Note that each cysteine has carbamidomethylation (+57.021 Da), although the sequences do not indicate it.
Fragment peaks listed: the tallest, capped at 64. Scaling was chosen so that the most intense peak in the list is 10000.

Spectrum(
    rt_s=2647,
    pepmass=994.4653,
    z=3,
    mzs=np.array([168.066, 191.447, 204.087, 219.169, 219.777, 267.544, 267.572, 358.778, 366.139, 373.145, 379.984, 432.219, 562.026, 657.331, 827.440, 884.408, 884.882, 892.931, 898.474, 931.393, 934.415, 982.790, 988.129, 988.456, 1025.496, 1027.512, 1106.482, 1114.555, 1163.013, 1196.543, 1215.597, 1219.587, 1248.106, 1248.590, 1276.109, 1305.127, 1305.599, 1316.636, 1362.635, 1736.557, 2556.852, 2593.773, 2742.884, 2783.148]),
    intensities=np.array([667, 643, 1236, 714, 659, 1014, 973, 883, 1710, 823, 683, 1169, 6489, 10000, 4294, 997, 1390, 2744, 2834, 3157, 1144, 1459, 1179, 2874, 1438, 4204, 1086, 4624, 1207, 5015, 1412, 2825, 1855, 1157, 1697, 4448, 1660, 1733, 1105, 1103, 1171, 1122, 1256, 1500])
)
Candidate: GGSGGGGGGGSSRPPAPQENTTSEAGLPQGEAR with an M+1 precursor - 85%; or something else - 15%
Protein's organism: Homo sapiens | Measured neutral mass: 2980.374 Da (M+1 peak)
Labelled peaks: 432.219 (y4), 657.331 (y6), 827.440 (y8), 898.474 (y9), 1027.512 (y10), 1114.555 (y11), 1215.597 (y12), 1316.636 (y13), 892.931 (y17++), 1025.496 (y20++), 1276.109 (y26++), 373.145 (b6), 931.393 (b13), 1196.543 (b16), 884.408 (y17-NH3++), 988.129 (prec-H2O+++), 988.456 (prec-NH3+++)

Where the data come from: This sample is of Homo sapiens origin. Conditions of this sample: strain: NB4; material: cells; medium: RPMI-1640; method: label-free nanoLC-MS/MS, Q Exactive, Top10 HCD. The peptide ions were fragmented by HCD.